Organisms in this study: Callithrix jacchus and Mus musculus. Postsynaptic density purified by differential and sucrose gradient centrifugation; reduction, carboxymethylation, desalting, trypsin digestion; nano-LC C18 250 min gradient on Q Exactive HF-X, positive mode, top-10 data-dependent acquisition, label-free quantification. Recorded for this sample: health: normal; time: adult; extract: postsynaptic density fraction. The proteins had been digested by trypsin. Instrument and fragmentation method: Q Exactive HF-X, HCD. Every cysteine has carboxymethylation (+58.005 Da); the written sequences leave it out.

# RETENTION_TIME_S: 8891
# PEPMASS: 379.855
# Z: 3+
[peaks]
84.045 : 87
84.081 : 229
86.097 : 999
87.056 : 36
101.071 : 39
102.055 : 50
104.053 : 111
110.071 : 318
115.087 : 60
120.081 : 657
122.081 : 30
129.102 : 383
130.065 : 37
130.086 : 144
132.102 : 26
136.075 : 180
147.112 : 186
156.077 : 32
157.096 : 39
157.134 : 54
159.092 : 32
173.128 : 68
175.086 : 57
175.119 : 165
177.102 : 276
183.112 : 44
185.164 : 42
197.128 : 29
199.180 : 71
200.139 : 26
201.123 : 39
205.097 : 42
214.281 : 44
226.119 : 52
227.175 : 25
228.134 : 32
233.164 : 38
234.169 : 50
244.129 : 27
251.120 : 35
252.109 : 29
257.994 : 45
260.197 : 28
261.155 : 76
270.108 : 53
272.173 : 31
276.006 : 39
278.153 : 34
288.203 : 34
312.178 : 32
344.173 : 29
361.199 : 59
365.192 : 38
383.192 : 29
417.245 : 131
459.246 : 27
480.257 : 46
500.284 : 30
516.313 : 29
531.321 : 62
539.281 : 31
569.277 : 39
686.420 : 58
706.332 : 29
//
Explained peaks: 147.112 [y1], 278.153 [y2], 706.332 [y5], 205.097 [b2], 569.277 [b5], 129.102 [y1-H2O], 130.086 [y1-NH3], 177.102 [a2], 200.139 [internal LN-CO], 228.134 [internal LN], 252.109 [internal NH], 365.192 [internal LNH], 84.045 [immonium Q-NH3], 84.081 [immonium K-NH3], 86.097 [immonium L/I], 87.056 [immonium N], 101.071 [immonium Q], 104.053 [immonium M], 110.071 [immonium H], 120.081 [immonium F], 136.075 [immonium Y]
Top hit: GFLNHYQMK (more likely than not, 65%)